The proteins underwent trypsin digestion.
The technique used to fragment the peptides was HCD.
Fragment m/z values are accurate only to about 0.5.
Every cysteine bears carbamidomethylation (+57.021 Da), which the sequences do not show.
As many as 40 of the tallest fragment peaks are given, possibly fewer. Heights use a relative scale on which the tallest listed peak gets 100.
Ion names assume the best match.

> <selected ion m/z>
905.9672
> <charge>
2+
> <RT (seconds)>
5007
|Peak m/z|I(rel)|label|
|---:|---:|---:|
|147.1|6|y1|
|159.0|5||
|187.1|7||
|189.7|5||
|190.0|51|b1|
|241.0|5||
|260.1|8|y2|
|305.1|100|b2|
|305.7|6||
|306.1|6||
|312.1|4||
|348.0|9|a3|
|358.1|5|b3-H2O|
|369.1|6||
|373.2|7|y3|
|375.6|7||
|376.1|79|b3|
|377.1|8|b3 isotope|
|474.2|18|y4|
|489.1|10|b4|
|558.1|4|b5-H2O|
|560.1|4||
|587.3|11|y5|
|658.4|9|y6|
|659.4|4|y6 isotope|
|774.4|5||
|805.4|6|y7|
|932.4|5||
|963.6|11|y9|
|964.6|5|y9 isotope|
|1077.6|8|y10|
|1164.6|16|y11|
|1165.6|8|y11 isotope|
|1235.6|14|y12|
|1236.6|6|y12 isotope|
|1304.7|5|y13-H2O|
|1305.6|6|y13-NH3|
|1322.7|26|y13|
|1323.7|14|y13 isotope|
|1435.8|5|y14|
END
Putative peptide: [Acetyl]-M[Oxidation]DALSASNGTFALTLLK
Reliability: good
Could also be: MDELSASNGTFALTLLK (speculative)
Another sequence also explains some of the peaks.
Molecular formula: C79H131N19O27S | Share of listed intensity explained: 88%